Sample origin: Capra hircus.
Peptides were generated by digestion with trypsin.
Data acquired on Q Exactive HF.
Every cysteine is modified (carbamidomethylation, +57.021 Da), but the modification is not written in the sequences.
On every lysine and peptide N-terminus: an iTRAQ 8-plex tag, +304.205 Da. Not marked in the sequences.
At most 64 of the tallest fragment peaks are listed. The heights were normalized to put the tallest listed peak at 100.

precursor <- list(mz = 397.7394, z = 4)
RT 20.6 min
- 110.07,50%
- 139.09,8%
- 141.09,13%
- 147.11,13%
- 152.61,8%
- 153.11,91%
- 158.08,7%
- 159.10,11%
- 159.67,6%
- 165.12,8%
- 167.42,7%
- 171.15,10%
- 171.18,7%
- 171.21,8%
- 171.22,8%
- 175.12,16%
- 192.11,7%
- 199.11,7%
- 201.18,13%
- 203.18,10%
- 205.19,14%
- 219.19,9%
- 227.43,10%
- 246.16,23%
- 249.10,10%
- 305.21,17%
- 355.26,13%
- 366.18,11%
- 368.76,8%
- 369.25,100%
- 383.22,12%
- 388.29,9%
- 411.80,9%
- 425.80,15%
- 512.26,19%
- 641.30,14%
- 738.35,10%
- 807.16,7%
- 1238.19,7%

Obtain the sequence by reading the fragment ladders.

Precursor m/z 397.7394 at 4+ works out to 1586.928 Da neutral mass.

y series, C-terminal end first, starting from the mass of water plus a proton (19.018):
y1 175.12: +156.10 = R
y2 246.16: +71.04 = A
y3 383.22: +137.06 = H
y4 512.26: +129.04 = E
y5 641.30: +129.04 = E
y6 738.35: +97.05 = P
The whole peptide (MH+) lies 849.59 above the last y ion, matching a gap (could be K(+304.21) + L/I, after taking off the terminal +304.21, in either order)

Putting the steps together: <gap 849.59>PEEHAR. This is not a full sequence.

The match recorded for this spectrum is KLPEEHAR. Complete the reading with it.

- [iTRAQ8plex]-K[iTRAQ8plex]L: calculated 849.590, observed 849.59
Calculated mass 1586.935 Da; observed 1586.928 Da.

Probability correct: 0.99
Peak labels: H immonium 110.07, y1 175.12, y3^2 192.11, y2 246.16, y3-NH3 366.18, b1^2 369.25, y3 383.22, b2^2 425.80, y4 512.26, y5 641.30, y6 738.35